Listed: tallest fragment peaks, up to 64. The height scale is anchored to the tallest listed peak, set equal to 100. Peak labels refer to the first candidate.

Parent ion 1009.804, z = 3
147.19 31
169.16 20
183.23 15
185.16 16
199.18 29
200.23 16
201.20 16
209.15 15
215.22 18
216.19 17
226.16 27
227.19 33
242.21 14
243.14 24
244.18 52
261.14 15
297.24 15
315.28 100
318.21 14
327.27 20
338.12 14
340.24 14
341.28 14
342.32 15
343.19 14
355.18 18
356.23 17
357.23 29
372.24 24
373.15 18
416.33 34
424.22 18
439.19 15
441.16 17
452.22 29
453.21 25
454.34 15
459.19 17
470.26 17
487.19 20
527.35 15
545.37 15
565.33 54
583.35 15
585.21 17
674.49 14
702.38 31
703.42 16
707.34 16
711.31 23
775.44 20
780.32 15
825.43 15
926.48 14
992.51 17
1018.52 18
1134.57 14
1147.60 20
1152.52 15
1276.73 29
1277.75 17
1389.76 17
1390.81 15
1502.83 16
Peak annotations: 147.19 = y1+ +K, 315.28 = y3+ +PA, 416.33 = y4+ +T, 545.37 = y5+ +E, 674.49 = y6+ +E, 775.44 = y7+ +T, 1018.52 = y9+ +NE, 1147.60 = y10+ +E, 1276.73 = y11+ +E, 1389.76 = y12+ +L, 1502.83 = y13+ +I, 227.19 = b2+ +EP, 470.26 = b4+ +EN, 583.35 = b5+ +L, 711.31 = b6+ +Q, 825.43 = b7+ +N, 926.48 = b8+ +T, 297.24 = y3-H2O+, 527.35 = y5-H2O+, 209.15 = b2-H2O+, 452.22 = b4-H2O+, 565.33 = b5-H2O+, 1152.52 = b10-NH3+, 199.18 = a2+, 338.12 = b3-H2O+ or y6++, 1277.75 = y11+ isotope, 1390.81 = y12+ isotope
Candidate sequences:
  EPENLQNTNENEIILEENETEETPAK (confidence 99%)
Mods: none
Molecular formula: C125H199N33O54
Calculated mass: 3026.3840 Da
Bond coverage: 17 of 25
Protein: Cleavage and polyadenylation specificity factor subunit 1 (LOC551997, A0A7M7R8E7)
Location: 402-427
Species: Apis mellifera
Order not fixed by the main ion series: E1-P2, E3-N4, N9-I13, N18-E19, P24-A25

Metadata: Taxonomy: Apis mellifera. Digest: trypsin. Precursors were fragmented using HCD; instrument: Orbitrap Exploris 240. Low-resolution MS/MS; allow 0.5 m/z on fragment masses.